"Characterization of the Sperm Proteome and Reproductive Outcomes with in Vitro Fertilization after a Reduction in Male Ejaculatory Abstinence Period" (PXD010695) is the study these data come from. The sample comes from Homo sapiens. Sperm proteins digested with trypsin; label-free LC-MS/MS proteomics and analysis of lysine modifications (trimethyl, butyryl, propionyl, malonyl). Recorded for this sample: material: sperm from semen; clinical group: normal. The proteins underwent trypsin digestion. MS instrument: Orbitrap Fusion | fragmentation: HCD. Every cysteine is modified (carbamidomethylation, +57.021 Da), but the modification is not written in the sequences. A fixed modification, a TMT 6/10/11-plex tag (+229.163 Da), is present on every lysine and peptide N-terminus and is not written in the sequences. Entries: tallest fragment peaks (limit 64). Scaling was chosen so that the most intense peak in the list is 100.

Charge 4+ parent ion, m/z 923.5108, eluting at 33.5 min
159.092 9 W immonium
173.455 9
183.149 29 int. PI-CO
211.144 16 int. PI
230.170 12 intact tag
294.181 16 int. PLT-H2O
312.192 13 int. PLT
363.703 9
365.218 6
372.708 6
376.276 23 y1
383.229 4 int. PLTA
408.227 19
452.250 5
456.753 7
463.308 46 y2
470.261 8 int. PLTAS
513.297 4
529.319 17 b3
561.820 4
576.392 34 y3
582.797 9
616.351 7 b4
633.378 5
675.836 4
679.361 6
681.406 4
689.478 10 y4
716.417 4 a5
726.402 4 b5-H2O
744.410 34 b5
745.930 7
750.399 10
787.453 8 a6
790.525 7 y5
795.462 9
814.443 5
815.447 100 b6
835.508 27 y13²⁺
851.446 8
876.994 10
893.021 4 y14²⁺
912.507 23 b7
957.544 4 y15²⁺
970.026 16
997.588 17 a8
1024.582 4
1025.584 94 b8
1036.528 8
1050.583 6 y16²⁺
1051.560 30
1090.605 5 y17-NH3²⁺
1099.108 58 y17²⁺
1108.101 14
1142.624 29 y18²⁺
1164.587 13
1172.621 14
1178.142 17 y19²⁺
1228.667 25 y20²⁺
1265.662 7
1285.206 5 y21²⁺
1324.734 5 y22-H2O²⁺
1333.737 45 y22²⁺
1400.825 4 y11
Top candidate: EGISQAPIPLTASPWEDLRPSPLSETLISK (prob. 0.90)
Monoisotopic mass: 3690.0286 Da
Mass error: -3.9 ppm
Cleavages seen: 21 of 29
Residues the ladder does not order: E1-I3, L18-R19, P20-E25